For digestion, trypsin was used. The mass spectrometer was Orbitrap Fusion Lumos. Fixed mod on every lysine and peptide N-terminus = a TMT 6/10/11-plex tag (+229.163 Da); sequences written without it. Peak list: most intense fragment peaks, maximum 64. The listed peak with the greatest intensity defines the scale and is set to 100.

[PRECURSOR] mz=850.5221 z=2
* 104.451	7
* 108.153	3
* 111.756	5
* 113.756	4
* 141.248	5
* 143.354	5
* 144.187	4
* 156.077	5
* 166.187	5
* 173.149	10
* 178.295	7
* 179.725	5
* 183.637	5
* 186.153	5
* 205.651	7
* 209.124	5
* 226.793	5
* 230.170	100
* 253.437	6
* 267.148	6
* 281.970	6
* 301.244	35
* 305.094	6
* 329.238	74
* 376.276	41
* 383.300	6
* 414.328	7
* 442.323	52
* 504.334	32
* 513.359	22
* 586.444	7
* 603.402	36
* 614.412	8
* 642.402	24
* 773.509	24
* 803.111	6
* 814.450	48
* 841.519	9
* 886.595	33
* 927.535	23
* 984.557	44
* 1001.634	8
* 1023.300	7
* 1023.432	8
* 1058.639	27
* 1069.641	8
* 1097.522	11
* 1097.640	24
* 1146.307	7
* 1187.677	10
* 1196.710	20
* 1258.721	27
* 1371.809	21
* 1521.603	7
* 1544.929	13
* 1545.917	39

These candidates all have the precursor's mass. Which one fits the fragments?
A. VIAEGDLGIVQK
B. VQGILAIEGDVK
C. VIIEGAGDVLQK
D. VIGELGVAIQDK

Answer: A (VIAEGDLGIVQK). A count of matched b and y ions gives 18 for A, 3 for B, 8 for C and 5 for D.

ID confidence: 99%
Peak labels: 230.17: intact tag, 301.24: a1+, 329.24: b1+, 376.28: y1+, 414.33: a2+, 442.32: b2+, 504.33: y2+, 513.36: b3+, 603.40: y3+, 614.41: a4+, 642.40: b4+, 773.51: y5+, 814.45: b6+, 841.52: precursor-H2O++, 886.60: y6+, 927.54: b7+, 984.56: b8+, 1058.64: y8+, 1069.64: a9+, 1097.64: b9+, 1187.68: y9+, 1196.71: b10+, 1258.72: y10+, 1371.81: y11+